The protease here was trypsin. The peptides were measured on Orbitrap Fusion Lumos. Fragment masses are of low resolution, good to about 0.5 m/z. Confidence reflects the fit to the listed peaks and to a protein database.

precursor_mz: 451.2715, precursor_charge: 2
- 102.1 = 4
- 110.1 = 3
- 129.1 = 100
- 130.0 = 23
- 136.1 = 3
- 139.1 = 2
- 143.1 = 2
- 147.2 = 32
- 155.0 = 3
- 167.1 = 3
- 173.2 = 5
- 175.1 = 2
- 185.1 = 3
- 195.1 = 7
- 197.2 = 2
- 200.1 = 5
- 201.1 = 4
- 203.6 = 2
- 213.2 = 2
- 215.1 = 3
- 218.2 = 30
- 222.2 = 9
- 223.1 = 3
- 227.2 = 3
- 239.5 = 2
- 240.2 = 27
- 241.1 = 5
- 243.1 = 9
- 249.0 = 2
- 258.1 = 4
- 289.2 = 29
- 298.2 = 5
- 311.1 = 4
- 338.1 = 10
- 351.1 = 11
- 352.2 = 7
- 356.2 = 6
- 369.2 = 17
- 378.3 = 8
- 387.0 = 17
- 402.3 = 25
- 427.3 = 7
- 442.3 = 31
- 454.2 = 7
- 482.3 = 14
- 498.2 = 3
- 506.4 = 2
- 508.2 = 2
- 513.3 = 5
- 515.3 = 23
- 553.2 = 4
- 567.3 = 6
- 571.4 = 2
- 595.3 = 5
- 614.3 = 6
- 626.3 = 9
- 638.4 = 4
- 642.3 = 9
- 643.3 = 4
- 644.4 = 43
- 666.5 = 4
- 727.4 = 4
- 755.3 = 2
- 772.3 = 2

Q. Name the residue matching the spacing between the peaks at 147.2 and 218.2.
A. Observed 71.0, residue mass 71.0, matched to alanine (A).

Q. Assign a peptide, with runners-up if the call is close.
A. EKELLAAK, 99%

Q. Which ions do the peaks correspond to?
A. a1 102.1, y1-H2O 129.1, y1 147.2, y2-H2O 200.1, y2 218.2, b2-H2O 240.2, b2 258.1, y3 289.2, b3-H2O 369.2, y7++ 387.0, y4 402.3, p-H2O++ 442.3, b4-H2O 482.3, y5 515.3, b5-H2O 595.3, y6-H2O 626.3, y6 644.4, b6-H2O 666.5, a7 727.4, b7 755.3

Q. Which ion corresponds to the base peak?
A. The peak at m/z 129.1 is the ion y1-H2O, which here means the last residue (K), charge 1+ after loss of water.